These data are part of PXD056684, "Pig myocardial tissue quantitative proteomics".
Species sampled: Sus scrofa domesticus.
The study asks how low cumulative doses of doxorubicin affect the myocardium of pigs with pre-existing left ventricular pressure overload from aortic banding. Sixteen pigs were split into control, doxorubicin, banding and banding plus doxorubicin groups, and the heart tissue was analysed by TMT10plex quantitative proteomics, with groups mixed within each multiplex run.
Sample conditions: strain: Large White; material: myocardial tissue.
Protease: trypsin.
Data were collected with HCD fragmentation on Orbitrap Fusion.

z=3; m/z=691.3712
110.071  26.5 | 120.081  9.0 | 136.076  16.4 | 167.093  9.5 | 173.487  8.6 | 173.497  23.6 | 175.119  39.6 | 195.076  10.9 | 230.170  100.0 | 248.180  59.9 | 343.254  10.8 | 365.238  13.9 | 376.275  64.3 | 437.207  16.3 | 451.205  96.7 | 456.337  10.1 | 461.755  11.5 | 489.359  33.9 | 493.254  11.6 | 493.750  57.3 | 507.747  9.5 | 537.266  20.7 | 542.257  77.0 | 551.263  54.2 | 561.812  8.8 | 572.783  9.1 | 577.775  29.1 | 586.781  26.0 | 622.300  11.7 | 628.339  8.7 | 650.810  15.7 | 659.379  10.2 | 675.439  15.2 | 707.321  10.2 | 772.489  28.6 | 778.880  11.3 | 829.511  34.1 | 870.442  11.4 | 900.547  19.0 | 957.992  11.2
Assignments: y1 = 376.275, y2 = 489.359, y3 = 675.439, y4 = 772.489, y5 = 829.511, y6 = 900.547, b4 = 707.321, b5²⁺ = 451.205, b6²⁺ = 507.747, b7²⁺ = 551.263, b8²⁺ = 586.781, b9²⁺ = 622.300, b10²⁺ = 650.810, b7-H2O²⁺ = 542.257, b8-H2O²⁺ = 577.775, immonium H = 110.071, tag ion = 230.170
Peptide call: (+229.16)-C(+57.02)TTDH(+57.02)ISAAGPWLK(+229.16)
Match confidence: strong, 90%
Precursor mass error: -0.4 ppm; Cleavages seen: 10 of 13; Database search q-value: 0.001; Order taken from the database: C1-D4